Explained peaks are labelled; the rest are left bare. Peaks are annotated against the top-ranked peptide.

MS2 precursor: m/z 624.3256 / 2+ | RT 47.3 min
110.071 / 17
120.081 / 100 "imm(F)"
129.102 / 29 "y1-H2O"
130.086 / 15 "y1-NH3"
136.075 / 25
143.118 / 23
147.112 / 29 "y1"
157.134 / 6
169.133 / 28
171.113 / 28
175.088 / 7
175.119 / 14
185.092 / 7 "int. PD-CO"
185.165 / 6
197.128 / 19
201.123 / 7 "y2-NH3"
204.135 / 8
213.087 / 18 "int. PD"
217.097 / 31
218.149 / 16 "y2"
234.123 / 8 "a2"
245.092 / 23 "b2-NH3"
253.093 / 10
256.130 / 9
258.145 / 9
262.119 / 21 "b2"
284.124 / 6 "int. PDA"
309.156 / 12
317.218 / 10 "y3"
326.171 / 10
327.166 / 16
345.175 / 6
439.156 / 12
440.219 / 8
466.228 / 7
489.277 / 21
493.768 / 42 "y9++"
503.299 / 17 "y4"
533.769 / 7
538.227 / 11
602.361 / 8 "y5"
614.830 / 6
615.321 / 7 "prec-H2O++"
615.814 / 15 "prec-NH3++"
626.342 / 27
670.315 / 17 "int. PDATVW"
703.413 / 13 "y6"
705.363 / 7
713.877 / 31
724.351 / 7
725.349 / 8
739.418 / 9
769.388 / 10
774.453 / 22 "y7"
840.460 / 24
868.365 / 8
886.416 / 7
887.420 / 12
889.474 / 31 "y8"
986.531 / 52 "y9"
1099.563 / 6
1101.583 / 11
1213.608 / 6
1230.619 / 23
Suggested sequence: FNPDATVWVAK 99%
Mods: none
Precursor error: +1.6 ppm
Intensity explained: 48%
Backbone bonds with an ion: 9 of 10
Observed mass: 1246.637 Da
Another precursor seems to contribute: VASSVPVENFTIHGGLSR [z=3] - 171.113 is b2; 175.119 is y1; 258.145 is b3; 345.175 is b4; 489.277 is y5; 739.418 is y7; 1101.583 is y10; 1230.619 is y11

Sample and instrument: The study covers Homo sapiens and Mus musculus. Sample conditions: strain: C57BL/6; material: cerebellum; genotype: wild type; extract: whole tissue lysate (8 M urea); method: Orbitrap Exploris 480. Peptides were produced with trypsin as the protease. Precursor fragmentation: HCD.